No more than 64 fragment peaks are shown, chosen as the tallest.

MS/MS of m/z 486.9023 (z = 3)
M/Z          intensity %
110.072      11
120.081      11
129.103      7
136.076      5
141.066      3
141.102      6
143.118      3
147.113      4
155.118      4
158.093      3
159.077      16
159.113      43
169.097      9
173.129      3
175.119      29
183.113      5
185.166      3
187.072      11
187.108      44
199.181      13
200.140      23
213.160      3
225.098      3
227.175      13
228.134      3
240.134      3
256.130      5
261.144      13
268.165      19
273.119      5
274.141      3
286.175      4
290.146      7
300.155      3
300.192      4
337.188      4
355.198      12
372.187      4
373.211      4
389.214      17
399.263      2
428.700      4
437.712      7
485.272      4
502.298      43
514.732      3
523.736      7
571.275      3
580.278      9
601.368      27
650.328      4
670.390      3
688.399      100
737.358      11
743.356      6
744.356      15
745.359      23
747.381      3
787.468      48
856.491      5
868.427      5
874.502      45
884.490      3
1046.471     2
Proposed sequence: DALLGDHSNFVRD
Estimated confidence: 99%
Modifications: none; Calculated mass: 1457.6899 Da; Mass error: -3.3 ppm; Explained intensity: 17%; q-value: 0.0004; Source protein: Glucose-6-phosphate 1-dehydrogenase (ZWF1, P11412); Position in protein: 425-437; Protein's organism: Saccharomyces cerevisiae; Precursor neutral mass: 1457.685 Da; Cleavage: one end was not made by the enzyme; Order not fixed by the main ion series: D1-A2, G5-D6, N9-F10, R12-D13
Peak annotations:
ion	m/z
y2	290.15
y3	389.21
y5	650.33
y6	737.36
y7++	437.71
y9	1046.47
y9++	523.74
y10++	580.28
b2	187.07
b3	300.16
y2-NH3	273.12
y3-NH3	372.19
y9-H2O++	514.73
y10-H2O++	571.28
a2	159.08
imm. H	110.07
imm. F	120.08

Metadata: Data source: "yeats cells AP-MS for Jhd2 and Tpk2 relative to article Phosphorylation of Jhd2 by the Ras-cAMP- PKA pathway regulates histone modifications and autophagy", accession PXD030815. Source species: Saccharomyces cerevisiae. Sample details: material: affinity-purified protein complexes from cell lysate; medium: YPD rich medium; time: grown to OD600 1.0; extract: anti-FLAG or IgG bead affinity purification, on-bead trypsin digest. The protease used was trypsin. Tandem mass spectra were obtained on Q Exactive HF by means of HCD fragmentation.